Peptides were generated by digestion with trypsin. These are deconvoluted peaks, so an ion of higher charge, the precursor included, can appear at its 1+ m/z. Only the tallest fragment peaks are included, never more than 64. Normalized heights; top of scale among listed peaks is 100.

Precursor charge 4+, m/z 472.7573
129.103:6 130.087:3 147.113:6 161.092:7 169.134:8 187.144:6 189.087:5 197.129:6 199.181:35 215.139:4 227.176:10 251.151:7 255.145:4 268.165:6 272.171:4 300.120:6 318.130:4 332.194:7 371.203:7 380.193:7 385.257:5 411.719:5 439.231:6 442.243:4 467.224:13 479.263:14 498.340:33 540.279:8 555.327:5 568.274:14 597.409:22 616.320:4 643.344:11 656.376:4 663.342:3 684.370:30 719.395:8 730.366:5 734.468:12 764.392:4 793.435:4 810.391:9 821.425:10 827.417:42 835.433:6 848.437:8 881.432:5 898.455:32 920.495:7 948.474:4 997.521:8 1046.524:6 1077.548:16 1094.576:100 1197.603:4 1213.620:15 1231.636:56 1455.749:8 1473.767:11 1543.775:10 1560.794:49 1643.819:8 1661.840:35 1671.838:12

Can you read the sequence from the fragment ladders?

The precursor sits at m/z 472.7573 with charge 4+, so the neutral mass is 1887.000 Da.

y-ion ladder, read starting at the C-terminus, from H2O plus a proton (19.018):
y1 147.113: +128.095 = K
y3 332.194: +185.081 = a gap that may be A + N, or G + Q (this step gives no order)
y4 479.263: +147.069 = F
y5 616.320: +137.057 = H
y6 730.366: +114.046 = N
y7 827.417: +97.051 = P
y8 898.455: +71.038 = A
y9 997.521: +99.066 = V
y10 1094.576: +97.055 = P
y11 1231.636: +137.060 = H
y13 1473.767: +242.131 = a gap that may be E + L/I, or K + N (this step gives no order)
y14 1560.794: +87.027 = S
y15 1661.840: +101.046 = T
From the last y ion up to MH+: 226.17 = a mass that would fit L/I + L/I

Putting the steps together: {226.17}TS{242.131}HPVAPNHF{185.081}K. This is not a full sequence.

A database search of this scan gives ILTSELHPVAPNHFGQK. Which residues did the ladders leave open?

The gap of 226.17 is IL, calculated 226.168.
The gap of 242.131 is EL, calculated 242.127.
The gap of 185.081 is GQ, calculated 185.080.
Peptide mass: 1887.000 Da (calculated).

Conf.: confident, 99%
Assignments:
y10: 1094.576
y11: 1231.636
y14: 1560.794
y7: 827.417
y15: 1661.840
a2: 199.181
y8: 898.455
y10-NH3: 1077.548
y4: 479.263
int(SELH): 467.224
y13: 1473.767
y14-NH3: 1543.775
b2: 227.176
y7-NH3: 810.391
y9: 997.521
int(PV-CO): 169.134
y13-H2O: 1455.749
y15-H2O: 1643.819
int(TS-CO): 161.092
int(LH): 251.151
y3: 332.194
int(ELH): 380.193
y1: 147.113
int(TSE-H2O): 300.120
int(LT-CO): 187.144
int(PV): 197.129
int(PVA): 268.165
y1-H2O: 129.103
int(TS): 189.087
y6: 730.366
y8-NH3: 881.432
y5: 616.320
int(TSE): 318.130
int(LT): 215.139
y1-NH3: 130.087